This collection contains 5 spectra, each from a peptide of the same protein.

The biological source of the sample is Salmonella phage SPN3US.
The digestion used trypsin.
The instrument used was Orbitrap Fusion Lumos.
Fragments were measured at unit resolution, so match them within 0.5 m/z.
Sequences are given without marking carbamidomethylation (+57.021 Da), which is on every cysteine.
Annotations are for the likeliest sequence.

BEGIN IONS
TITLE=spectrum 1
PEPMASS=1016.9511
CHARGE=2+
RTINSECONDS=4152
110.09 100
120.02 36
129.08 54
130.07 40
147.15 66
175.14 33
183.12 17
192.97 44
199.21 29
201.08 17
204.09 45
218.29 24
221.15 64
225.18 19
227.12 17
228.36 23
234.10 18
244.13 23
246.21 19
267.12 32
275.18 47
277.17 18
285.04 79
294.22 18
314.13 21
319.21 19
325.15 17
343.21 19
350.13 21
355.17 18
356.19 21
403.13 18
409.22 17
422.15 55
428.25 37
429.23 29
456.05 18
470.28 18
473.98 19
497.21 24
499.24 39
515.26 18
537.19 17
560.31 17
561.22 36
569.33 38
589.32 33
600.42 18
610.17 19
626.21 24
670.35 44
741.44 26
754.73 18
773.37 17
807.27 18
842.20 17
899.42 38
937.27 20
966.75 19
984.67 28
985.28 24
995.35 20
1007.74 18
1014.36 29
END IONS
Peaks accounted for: 120.02 Imm-F | 129.08 y1-H2O | 147.15 y1 | 201.08 y2-NH3 | 218.29 y2 | 267.12 b2-H2O | 275.18 y3 | 285.04 b2 | 422.15 y4 | 561.22 b4 | 569.33 y5 | 670.35 y6 | 741.44 y7 | 899.42 y9 | 1014.36 y10
Matches:
1) HM[+15.9949]FEEESLDGTATFFGAK, confident, 99%

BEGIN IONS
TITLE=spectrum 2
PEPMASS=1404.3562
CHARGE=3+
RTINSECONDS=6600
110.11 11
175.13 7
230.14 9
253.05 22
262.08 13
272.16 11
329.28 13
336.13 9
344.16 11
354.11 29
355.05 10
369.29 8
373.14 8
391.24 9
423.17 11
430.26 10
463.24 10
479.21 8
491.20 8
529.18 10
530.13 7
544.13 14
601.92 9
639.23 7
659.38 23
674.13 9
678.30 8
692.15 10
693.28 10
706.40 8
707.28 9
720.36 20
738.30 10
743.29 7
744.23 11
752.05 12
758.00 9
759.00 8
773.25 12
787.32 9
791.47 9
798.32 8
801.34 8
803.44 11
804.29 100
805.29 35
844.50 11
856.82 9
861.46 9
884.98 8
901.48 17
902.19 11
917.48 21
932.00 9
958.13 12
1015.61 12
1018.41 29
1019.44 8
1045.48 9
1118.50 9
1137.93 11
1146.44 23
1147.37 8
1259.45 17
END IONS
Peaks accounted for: 110.11 Imm-H | 175.13 y1 | 253.05 b2 | 272.16 y2 | 329.28 y3 | 336.13 b3-H2O | 354.11 b3 | 355.05 b3 13C | 423.17 a4 | 430.26 y4 | 544.13 y5 | 659.38 b11 2+ | 707.28 y6 | 720.36 b6 | 787.32 y7-NH3 | 804.29 y7 | 805.29 y7 13C | 901.48 b15 2+ | 917.48 y8 | 958.13 b16 2+ | 1015.61 b17 2+ | 1018.41 y9 | 1019.44 y9 13C | 1137.93 b19 2+ | 1146.44 y10 | 1147.37 y10 13C | 1259.45 y11
Matches:
1) DHTPLRPLEEEWIGQLDNMSVYDNVIQTLPYNTGPR, confident, 99%

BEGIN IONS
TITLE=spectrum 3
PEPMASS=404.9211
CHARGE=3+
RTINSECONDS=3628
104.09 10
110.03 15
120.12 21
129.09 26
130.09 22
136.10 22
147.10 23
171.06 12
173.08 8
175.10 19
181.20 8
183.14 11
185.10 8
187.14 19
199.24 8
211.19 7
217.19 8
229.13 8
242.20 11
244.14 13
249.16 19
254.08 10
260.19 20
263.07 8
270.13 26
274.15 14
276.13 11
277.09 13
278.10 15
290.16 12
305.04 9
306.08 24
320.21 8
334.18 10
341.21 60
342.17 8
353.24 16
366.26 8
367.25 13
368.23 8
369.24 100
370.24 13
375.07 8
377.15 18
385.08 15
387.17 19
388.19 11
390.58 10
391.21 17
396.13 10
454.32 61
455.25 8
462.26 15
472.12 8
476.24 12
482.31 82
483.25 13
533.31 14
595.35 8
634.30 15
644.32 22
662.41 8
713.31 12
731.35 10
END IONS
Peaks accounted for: 104.09 Imm-M | 129.09 a1 or y1-H2O | 147.10 y1 | 185.10 b3 2+ | 242.20 a2 or y2-H2O | 260.19 y2 | 270.13 b2 | 290.16 b5 2+ | 341.21 a3 or b6 2+ | 366.26 y7 2+ | 369.24 b3 | 370.24 b3 13C | 391.21 y3 | 454.32 a4 | 462.26 y4 | 482.31 b4 | 483.25 b4 13C | 533.31 y5 | 634.30 y6 | 662.41 b6-H2O | 731.35 y7
Matches:
1) RLVLPTAAMIK, confident, 99%

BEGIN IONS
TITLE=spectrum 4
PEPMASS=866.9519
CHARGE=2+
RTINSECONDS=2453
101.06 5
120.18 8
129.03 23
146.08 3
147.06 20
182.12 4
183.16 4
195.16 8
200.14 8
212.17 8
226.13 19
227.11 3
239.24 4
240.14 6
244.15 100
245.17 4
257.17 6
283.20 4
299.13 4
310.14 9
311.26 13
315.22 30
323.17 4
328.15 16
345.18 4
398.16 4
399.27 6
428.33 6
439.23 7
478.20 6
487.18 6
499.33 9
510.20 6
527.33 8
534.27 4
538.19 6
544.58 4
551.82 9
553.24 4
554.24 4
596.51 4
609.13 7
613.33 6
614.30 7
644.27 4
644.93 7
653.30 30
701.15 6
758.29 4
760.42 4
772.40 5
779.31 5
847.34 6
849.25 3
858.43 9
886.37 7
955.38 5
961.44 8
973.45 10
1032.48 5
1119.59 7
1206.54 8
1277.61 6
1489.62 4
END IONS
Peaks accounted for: 101.06 a1 | 120.18 Imm-F | 129.03 y1-H2O | 147.06 y1 | 182.12 b2-H2O | 183.16 b2-NH3 | 200.14 b2 | 226.13 y2-H2O | 244.15 y2 | 310.14 b3-H2O | 311.26 b3-NH3 | 315.22 y3 | 328.15 b3 | 439.23 b4-NH3 | 499.33 y5 | 510.20 b5-NH3 | 527.33 b5 | 613.33 y6 | 614.30 b6 | 653.30 b13 2+ | 760.42 y7 | 772.40 b8 | 847.34 y8 | 886.37 b9 | 955.38 b10-H2O | 961.44 y9 | 973.45 b10 | 1032.48 y10 | 1119.59 y11 | 1206.54 y12 | 1489.62 b15
Matches:
1) KAQQASSANSFNALAPK, confident, 99%

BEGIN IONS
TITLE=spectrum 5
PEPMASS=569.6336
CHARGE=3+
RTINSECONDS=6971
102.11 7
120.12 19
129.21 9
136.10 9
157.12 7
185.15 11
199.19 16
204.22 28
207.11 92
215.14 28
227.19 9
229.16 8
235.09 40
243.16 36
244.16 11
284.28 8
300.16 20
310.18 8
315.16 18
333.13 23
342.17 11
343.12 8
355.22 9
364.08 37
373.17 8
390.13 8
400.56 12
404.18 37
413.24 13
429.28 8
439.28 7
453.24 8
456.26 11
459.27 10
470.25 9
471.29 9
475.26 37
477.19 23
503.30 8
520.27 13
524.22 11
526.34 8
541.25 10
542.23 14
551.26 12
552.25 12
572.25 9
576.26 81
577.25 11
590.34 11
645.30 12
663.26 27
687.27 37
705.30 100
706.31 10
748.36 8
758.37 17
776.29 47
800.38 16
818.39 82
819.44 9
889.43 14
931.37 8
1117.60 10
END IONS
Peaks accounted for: 120.12 Imm-F | 204.22 y2 | 207.11 a2 | 235.09 b2 | 315.16 y3-H2O | 333.13 y3 | 364.08 b3 | 404.18 y4 | 459.27 b4-H2O | 475.26 y5 | 477.19 b4 | 572.25 b5-H2O | 576.26 y6 | 577.25 y6 13C | 590.34 b5 | 687.27 b6-H2O or y7-H2O | 705.30 y7 or b6 | 748.36 a7 | 758.37 b7-H2O | 776.29 b7 | 800.38 y8-H2O | 818.39 y8 | 819.44 y8 13C | 889.43 b8 | 931.37 y9 | 1117.60 y11
Matches:
1) SFELIDAILETAAEGK, confident, 99%

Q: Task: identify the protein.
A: Uncharacterized protein (SPN3US_0032, G5DEC5).

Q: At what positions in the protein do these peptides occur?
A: RLVLPTAAMIK (41-51), SFELIDAILETAAEGK (95-110), HMFEEESLDGTATFFGAK (185-202), DHTPLRPLEEEWIGQLDNMSVYDNVIQTLPYNTGPR (259-294), KAQQASSANSFNALAPK (344-360).

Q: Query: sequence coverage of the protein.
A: Together they cover 98 out of 455 residues (22%).